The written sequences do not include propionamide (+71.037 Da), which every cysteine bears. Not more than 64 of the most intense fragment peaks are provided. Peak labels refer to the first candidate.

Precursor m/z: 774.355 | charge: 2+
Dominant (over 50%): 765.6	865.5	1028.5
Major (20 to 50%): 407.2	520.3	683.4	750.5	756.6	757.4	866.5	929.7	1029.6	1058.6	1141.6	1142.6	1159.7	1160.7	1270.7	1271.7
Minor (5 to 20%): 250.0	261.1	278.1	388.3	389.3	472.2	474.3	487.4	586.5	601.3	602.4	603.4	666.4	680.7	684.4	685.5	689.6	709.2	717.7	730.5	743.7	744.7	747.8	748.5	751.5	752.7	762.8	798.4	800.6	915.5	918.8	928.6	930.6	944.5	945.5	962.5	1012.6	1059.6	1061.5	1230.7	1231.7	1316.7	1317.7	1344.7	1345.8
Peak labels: 474.3 y4, 603.4 y5, 750.5 y6, 865.5 y7, 1028.5 y8, 1141.6 y9, 1270.7 y10, 717.7 y11++, 278.1 b2, 407.2 b3, 520.3 b4, 683.4 b5, 798.4 b6, 945.5 b7, 1316.7 b10, 261.1 b2-NH3, 666.4 b5-NH3, 250.0 a2, 765.6 precursor-H2O++, 684.4 b5 13C, 751.5 y6 13C, 866.5 y7 13C, 1029.6 y8 13C, 1142.6 y9 13C, 1271.7 y10 13C, 1317.7 b10 13C
Proposed peptides:
#1 NYELYDFEELGR: 0.99
Mods: none | Molecular formula: C70H98N16O24 | Calculated mass: 1546.6940 Da | Matched intensity: 55% | Backbone bonds with an ion: 9 of 11 | Neutral mass: 1546.695 Da | Residues whose order the peaks leave open: E9-L10, G11-R12

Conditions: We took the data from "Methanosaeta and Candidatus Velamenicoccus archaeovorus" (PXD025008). Recorded for this sample: run type: fraction series; organism: Methanosaeta and Candidatus Velamenicoccus archaeovorus (enrichment culture); material: cells; medium: methanogenic medium with limonene as carbon source; extract: 10 000 S pellet (10kS cells); fraction: gel slice 02. Proteolytic enzyme: trypsin. The mass spectrometer used was LTQ Orbitrap Velos, with CID as the fragmentation method. Expect fragment mass errors of up to 0.5 m/z.